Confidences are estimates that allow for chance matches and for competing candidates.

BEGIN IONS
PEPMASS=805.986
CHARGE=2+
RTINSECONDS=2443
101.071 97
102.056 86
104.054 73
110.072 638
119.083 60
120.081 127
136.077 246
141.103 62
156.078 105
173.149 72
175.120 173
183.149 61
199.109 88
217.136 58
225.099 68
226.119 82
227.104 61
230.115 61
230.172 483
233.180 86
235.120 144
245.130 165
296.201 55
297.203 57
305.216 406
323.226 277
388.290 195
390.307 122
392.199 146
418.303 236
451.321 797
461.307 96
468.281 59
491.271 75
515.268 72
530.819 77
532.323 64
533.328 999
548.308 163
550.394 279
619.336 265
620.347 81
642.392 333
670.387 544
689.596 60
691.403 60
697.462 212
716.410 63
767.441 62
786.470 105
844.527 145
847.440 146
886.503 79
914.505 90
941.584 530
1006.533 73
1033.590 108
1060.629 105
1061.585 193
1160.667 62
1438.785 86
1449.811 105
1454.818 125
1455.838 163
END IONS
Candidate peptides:
1) [TMTpro]-LDHPFFVK[TMTpro]: 0.99
Modified residues: a TMTpro tag on the N-terminus and a TMTpro tag on K8; Calculated mass: 1609.9477 Da; Explained intensity: 58%; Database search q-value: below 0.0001; Stretches of unproven order: none
Marked peaks:
  110.07 Imm-H
  120.08 Imm-F
  217.14 internal PF-28
  235.12 internal HP
  245.13 internal PF
  305.22 cleaved tag
  390.31 a1
  392.20 internal PFF
  418.30 b1
  451.32 y1
  491.27 internal PFFV
  533.33 b2
  550.39 y2
  642.39 a3
  670.39 b3
  697.46 y3
  767.44 b4
  844.53 y4
  914.51 b5
  941.58 y5
  1033.59 a6
  1061.59 b6

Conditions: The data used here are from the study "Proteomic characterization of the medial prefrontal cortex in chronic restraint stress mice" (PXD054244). Sample organism: Mus musculus. Digestion was done with trypsin. Instrument used: Orbitrap Fusion Lumos.